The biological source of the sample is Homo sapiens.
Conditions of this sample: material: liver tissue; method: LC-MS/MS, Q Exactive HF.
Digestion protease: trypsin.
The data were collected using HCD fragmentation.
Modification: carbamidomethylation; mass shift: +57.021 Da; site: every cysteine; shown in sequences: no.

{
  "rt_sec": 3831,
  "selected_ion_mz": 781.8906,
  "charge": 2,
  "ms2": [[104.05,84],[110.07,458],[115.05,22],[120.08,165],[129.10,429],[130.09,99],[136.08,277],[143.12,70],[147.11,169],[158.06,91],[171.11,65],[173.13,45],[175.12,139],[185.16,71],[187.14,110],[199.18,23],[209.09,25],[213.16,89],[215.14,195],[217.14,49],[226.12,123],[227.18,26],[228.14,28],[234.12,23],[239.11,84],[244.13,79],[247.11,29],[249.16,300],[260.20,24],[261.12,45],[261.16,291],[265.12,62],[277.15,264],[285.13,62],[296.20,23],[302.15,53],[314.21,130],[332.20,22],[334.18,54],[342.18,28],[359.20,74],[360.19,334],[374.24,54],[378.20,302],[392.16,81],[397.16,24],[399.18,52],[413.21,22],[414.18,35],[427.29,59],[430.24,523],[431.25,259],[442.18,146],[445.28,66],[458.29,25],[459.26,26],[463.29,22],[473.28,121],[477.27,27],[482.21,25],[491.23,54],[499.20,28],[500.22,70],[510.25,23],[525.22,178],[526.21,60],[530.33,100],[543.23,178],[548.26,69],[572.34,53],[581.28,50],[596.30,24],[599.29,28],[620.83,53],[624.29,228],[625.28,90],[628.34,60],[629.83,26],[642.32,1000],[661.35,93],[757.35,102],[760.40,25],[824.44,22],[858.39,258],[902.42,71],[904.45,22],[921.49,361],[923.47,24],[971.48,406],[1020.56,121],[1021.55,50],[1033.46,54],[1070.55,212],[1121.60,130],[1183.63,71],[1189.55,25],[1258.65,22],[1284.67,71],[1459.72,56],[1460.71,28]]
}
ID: (carb)-NFHTVPYMVGINK (prob. 99%)
Modified residues: carbamylation on the N-terminus
Molecular formula: C71H107N19O19S
Error: -2.9 ppm
Backbone bonds with an ion: 12 of 12
From protein: Liver carboxylesterase 1 (CES1, P23141)
Position in protein: 340-352
Organism: Homo sapiens
Observed mass: 1561.767 Da
Ion assignments: Imm-M at 104.05, Imm-H at 110.07, Imm-F at 120.08, y1-H2O at 129.10, y1-NH3 at 130.09, Imm-Y at 136.08, y1 at 147.11, b1 at 158.06, y2-NH3 at 244.13, y2 at 261.16, internal VPY at 360.19, y3 at 374.24, internal PYM at 392.16, a3 at 414.18, y4 at 431.25, b3 at 442.18, internal VPYM at 491.23, b4-H2O at 525.22, b4-NH3 at 526.21, y5 at 530.33, b4 at 543.23, internal PYMVG at 548.26, y11-H2O^2 at 620.83, b5-H2O at 624.29, b5-NH3 at 625.28, y11^2 at 629.83, y7 at 824.44, b7 at 902.42, y8-NH3 at 904.45, y8 at 921.49, y9 at 1020.56, b8 at 1033.46, y10 at 1121.60, b10 at 1189.55, y11 at 1258.65